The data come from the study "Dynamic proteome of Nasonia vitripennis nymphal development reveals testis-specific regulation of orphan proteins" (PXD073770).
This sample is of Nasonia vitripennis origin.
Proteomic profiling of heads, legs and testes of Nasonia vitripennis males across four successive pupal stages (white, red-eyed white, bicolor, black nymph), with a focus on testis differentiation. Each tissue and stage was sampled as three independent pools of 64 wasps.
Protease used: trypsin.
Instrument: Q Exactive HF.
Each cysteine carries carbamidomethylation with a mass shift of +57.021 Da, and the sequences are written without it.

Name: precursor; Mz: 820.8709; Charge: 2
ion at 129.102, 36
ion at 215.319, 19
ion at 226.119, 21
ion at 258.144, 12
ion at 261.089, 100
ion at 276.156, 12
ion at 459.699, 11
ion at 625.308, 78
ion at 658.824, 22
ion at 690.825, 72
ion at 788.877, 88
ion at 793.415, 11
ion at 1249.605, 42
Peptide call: MEMPQKDEM[Oxidation]TKEK, 90%
PTMs: oxidation on M9; Calculated mass: 1639.7256 Da; Error: +1.0 ppm; Explained intensity: 75%; Cleavages seen: 3 of 12; From protein: Uncharacterized protein (A0A7M7IMA8); Protein's organism: Nasonia vitripennis
Fragment annotation: 129.102 (y1-H2O), 226.119 (internal PQ), 258.144 (y2-H2O), 261.089 (b2), 276.156 (y2), 625.308 (y10++), 658.824 (y11-CH4SO++), 690.825 (y11++), 1249.605 (y10)